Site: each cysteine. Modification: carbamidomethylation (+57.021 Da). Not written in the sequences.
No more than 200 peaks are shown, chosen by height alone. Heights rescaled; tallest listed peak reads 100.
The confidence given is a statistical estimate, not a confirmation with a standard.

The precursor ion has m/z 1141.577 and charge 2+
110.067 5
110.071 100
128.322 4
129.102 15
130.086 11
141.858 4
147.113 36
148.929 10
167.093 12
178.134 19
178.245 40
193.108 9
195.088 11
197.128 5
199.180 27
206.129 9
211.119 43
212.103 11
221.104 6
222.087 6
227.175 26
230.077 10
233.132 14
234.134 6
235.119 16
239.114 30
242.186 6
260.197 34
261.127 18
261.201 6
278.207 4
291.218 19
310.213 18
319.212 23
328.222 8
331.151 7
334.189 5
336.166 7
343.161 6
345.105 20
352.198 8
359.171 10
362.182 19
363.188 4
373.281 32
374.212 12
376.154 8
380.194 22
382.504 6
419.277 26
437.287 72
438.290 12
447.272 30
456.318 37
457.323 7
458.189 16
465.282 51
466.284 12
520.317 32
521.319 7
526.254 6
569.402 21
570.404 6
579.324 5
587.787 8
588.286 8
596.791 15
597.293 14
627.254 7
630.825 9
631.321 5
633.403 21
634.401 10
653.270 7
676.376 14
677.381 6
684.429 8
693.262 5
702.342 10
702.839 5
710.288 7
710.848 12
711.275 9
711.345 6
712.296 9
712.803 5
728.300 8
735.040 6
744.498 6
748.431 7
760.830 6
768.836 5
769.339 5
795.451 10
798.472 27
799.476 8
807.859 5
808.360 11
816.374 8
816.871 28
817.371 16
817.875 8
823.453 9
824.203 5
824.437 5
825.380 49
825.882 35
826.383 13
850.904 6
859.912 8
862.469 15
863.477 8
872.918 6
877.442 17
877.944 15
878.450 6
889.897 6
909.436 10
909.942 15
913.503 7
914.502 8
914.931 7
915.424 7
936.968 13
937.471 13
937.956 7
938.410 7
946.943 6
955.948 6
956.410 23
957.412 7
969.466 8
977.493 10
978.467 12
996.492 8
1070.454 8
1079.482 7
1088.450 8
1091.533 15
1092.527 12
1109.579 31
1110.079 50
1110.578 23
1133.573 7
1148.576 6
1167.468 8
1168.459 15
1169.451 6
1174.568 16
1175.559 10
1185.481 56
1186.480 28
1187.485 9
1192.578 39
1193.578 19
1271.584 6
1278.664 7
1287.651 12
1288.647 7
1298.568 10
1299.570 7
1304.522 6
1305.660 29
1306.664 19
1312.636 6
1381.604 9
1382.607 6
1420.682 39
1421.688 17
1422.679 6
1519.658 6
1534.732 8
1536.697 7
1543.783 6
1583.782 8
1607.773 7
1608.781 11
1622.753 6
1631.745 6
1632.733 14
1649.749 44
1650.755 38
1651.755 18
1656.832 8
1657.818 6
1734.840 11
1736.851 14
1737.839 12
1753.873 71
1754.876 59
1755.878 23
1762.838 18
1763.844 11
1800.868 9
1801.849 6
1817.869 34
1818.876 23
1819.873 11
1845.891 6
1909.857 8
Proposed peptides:
  IITHPNFNGN[Ammonia-loss]TLDNDIM[Oxidation]LIK (moderate)
Observed mass: 2281.139 Da
Peak annotations: immonium H (110.071), a4 (437.287), y16-64 (1753.873), y16-64 iso1 (1754.876), b4 (465.282), precursor-64^2+ iso1 (1110.079), b15^2+ (825.380), b15 (1649.749), TH-28 internal (211.119), b11 (1192.578), b13 (1420.682), b15 iso1 (1650.755), y4-64 (456.318), y1 (147.113), b15^2+ iso1 (825.882), y2 (260.197), y16 (1817.869), y3 (373.281), y4 (520.317), precursor-64^2+ (1109.579), b4-18 (447.272), TH internal (239.114), b12 (1305.660), b15-17^2+ (816.871), a2 (199.180), y7-64 (798.472), b2 (227.175), precursor-64^2+ iso2 (1110.578), y16 iso1 (1818.876), y16-64 iso2 (1755.878), y5 (633.403), y5-64 (569.402), DND internal (345.105), b12 iso1 (1306.664), b11 iso1 (1193.578), b15 iso2 (1651.755), b3-18 (310.213), b16 (1762.838), IM[Oxidation] internal (261.127), b13 iso1 (1421.688), y16-64^2+ (877.442), b11-18 (1174.568), LDND internal (458.189), b15-17^2+ iso1 (817.371), HP internal (235.119), y16^2+ iso1 (909.942), b10 (1091.533), y1-18 (129.102), b11^2+ (596.791), y7 (862.469), y16-64^2+ iso1 (877.944), IM[Oxidation]-28 internal (233.132), b11^2+ iso1 (597.293), b6 (676.376), b15-17 (1632.733), b15^2+ iso2 (826.383), a4 iso1 (438.290), b10 iso1 (1092.527), IM[Oxidation]L internal (374.212), b13^2+ (710.848), b4 iso1 (466.284), b12-18 (1287.651), PN internal (212.103), y16 iso2 (1819.873), y1-17 (130.086), b16 iso1 (1763.844), a16 (1734.840), DN internal (230.077), PNF internal (359.171), a7 (795.451), y16^2+ (909.436), y8 (977.493), y5 iso1 (634.401), b7 (823.453), b3 (328.222), b11-18^2+ iso1 (588.286), b15-18^2+ (816.374), b17 (1909.857), y6-64 (684.429), y7 iso1 (863.477), DIM[Oxidation] internal (376.154), y17-17^2+ (969.466), y7-64 iso1 (799.476), b14 (1534.732), y8-64 iso1 (914.502), b11-18^2+ (587.787), ITH internal (352.198), b15-17^2+ iso2 (817.875), y15-64 (1656.832), y6 (748.431), b12-18 iso1 (1288.647), y8-64 (913.503), PNFNGN[Ammonia-loss] internal (627.254), THP internal (336.166), y4-64 iso1 (457.323), y4 iso1 (521.319), b16-18^2+ (872.918), LDN internal (343.161), TH-18 internal (221.104), y5-64 iso1 (570.404), b15-18 (1631.745), y2-18 (242.186), y16-64^2+ iso2 (878.450), b13^2+ iso1 (711.345), b6 iso1 (677.381), y2 iso1 (261.201), ITH-18 internal (334.189)

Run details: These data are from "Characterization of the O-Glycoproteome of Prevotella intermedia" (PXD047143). Taxonomy: Prevotella intermedia ATCC 25611 = DSM 20706. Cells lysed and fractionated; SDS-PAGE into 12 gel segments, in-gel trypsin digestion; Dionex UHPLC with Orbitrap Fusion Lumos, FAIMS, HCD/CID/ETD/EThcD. Sample details: strain: ATCC 25611. Digested with trypsin. The measurements were made on Orbitrap Fusion Lumos.